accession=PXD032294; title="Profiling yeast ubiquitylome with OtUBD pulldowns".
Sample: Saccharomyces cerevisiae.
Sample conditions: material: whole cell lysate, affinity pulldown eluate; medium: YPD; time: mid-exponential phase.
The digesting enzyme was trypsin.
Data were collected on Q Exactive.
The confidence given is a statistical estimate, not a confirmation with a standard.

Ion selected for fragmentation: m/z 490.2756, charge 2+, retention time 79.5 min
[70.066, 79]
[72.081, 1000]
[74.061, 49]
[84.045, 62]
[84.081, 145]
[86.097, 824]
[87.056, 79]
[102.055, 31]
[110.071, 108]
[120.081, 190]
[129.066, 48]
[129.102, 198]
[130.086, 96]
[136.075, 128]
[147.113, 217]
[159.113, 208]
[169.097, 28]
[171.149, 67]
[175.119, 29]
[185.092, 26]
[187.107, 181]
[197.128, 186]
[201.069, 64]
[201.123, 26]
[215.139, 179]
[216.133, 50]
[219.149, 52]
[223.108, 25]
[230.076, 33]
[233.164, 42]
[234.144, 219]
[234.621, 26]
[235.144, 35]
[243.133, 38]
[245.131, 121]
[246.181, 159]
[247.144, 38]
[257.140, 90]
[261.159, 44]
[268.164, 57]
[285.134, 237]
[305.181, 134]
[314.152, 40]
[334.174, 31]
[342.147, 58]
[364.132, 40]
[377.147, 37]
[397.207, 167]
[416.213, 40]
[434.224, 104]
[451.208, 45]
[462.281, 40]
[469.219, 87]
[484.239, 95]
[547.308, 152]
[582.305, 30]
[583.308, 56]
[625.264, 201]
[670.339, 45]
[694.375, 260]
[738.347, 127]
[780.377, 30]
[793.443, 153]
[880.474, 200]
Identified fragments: 147.113: y1 +K, 305.181: y3 +GT, 434.224: y4 +E, 547.308: y5 +L, 694.375: y6 +F, 793.443: y7 +V, 880.474: y8 +S, 187.107: b2 +VS, 129.102: y1-H2O, 130.086: y1-NH3, 416.213: y4-H2O, 169.097: b2-H2O, 268.164: b3-H2O, 159.113: a2, 215.139: internal LE-CO, 219.149: internal VF-CO, 233.164: internal FL-CO, 243.133: internal LE, 247.144: internal VF, 261.159: internal FL, 334.174: internal SVF, 72.081: V immonium, 74.061: T immonium, 84.045: E-H2O immonium, 84.081: K-NH3 immonium, 86.097: L/I immonium, 102.055: E immonium, 120.081: F immonium
Best candidate: VSVFLEGTK, 0.99
PTMs: none
Calculated mass: 978.5386 Da
Precursor mass error: -2.0 ppm
Share of listed intensity explained: 62%
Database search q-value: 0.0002
Protein: tRNA wybutosine-synthesizing protein 3 (TYW3, P53177)
Location: 58-66